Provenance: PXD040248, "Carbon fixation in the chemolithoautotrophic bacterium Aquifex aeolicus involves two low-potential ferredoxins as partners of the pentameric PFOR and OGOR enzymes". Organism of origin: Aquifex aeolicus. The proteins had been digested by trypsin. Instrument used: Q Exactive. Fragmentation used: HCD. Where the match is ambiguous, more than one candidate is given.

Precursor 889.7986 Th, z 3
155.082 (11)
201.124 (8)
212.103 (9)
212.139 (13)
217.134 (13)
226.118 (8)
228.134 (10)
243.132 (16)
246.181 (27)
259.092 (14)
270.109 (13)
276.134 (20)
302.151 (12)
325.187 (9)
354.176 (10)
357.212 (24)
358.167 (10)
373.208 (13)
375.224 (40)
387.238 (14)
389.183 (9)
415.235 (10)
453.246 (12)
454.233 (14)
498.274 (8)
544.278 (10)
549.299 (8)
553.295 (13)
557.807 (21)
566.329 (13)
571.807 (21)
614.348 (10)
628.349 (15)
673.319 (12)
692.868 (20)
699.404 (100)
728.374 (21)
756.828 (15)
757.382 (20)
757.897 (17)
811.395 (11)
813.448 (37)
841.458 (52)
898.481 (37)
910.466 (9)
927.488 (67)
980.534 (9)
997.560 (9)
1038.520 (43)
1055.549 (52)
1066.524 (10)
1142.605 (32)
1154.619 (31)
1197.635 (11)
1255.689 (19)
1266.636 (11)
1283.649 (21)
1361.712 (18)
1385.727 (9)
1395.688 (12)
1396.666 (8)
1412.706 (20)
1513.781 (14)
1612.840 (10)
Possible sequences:
#1 M[Oxidation]KPQQVLGPFIEEVQNNPNIEVK	firm, 99%
Elemental formula: C118H191N31O37S
Theoretical neutral mass: 2666.3738 Da
Precursor error: +0.1 ppm
Explained intensity: 79%
Cleavages seen: 15 of 22
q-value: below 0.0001
Source protein: Heterodisulfide reductase subunit A (hdrA, O66715)
Measured neutral mass: 2666.374 Da
Order not fixed by the main ion series: M1-K2, P3-V6, P18-I20, V22-K23
Peak labels:
155.082,GP internal
212.103,NP internal
212.139,b2-64
226.118,PQ internal
228.134,QV internal
243.132,IE internal
246.181,y2
259.092,EE internal
276.134,b2
302.151,GPF internal
325.187,PNI internal
354.176,PQQ internal
357.212,y3-18
375.224,y3
415.235,LGPF internal
453.246,PQQV internal
454.233,PNIE internal
498.274,b9^2
553.295,PNIEV internal
566.329,PQQVL internal
571.807,b10^2
628.349,b11^2
692.868,b12^2
699.404,y6
728.374,b6
757.382,b13^2
813.448,y7
841.458,b7
898.481,b8
910.466,y8-17
927.488,y8
1038.520,y9-17
1055.549,y9
1142.605,b10
1154.619,y10
1255.689,b11
1266.636,y11-17
1283.649,y11
1395.688,y12-17
1412.706,y12
1513.781,b13
1612.840,b14